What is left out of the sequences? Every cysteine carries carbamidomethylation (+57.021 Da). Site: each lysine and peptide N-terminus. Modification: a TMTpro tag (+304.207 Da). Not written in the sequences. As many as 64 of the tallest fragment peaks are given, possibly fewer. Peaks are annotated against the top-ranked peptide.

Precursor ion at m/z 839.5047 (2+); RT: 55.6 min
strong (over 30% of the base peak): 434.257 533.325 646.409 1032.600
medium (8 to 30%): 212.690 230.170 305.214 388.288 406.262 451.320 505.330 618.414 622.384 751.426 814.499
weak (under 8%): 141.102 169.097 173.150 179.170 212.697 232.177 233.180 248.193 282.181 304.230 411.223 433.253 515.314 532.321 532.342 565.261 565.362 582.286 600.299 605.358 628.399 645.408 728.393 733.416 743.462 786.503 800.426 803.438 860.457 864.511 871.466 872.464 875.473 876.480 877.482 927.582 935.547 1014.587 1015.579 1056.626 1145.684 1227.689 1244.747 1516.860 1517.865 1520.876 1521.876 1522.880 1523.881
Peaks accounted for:
451.320  y1
565.362  y2
622.384  y3
751.426  y4
864.511  y5
935.547  y6
1032.600  y7
1145.684  y8
1244.747  y9
434.257  b1
533.325  b2
646.409  b3
743.462  b4
814.499  b5
927.582  b6
1056.626  b7
1227.689  b9
605.358  y3-NH3
733.416  y4-H2O
1014.587  y7-H2O
1015.579  y7-NH3
515.314  b2-H2O
628.399  b3-H2O
406.262  a1
505.330  a2
618.414  a3
786.503  a5
141.102  int(PA-CO)
169.097  int(PA)
282.181  int(LPA)
411.223  int(PALE)
582.286  int(PALEGN)
305.214  tag ion
Sequence: EVLPALEGNK, near certain
Molecular formula: C63[13C]14H130N14[15N]4O22
Precursor error: -0.6 ppm
Matched intensity: 82%
Organism: Rattus norvegicus
Neutral mass: 1676.995 Da
Residues the ladder does not order: none

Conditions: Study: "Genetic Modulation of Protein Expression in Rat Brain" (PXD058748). The sample originates from Rattus norvegicus. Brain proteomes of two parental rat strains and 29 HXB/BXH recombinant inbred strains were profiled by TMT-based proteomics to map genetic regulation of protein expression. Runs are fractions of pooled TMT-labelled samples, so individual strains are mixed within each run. The protein sample was treated with trypsin for digestion. Peptides were fragmented with HCD and the spectra were recorded on Orbitrap Fusion.